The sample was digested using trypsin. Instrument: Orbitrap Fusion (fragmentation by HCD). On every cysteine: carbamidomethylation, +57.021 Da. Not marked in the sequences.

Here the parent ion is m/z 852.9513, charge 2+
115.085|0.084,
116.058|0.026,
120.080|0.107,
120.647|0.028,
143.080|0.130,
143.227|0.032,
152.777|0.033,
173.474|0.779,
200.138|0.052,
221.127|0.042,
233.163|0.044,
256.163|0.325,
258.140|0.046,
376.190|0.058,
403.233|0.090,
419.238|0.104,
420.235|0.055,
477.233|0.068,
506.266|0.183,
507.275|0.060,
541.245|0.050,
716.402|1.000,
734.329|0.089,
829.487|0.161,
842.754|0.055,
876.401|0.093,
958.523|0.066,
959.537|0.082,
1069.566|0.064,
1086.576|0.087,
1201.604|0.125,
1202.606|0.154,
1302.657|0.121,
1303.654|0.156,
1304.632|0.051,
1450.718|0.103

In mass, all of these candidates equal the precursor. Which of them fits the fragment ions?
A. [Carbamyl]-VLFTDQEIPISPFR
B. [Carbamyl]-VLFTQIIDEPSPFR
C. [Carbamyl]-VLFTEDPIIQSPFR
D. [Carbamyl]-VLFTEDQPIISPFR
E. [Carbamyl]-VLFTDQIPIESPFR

[Carbamyl]-VLFTDQEIPISPFR, listed as A.

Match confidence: 90%
Fragment matches:
115.085	a1
120.080	Imm-F
143.080	b1
256.163	b2
403.233	b3
419.238	y3
477.233	internal LFTD
506.266	y4
716.402	y6
829.487	y7
876.401	b7
958.523	y8
1069.566	y9-NH3
1086.576	y9
1201.604	y10
1202.606	y10 13C
1302.657	y11
1303.654	y11 13C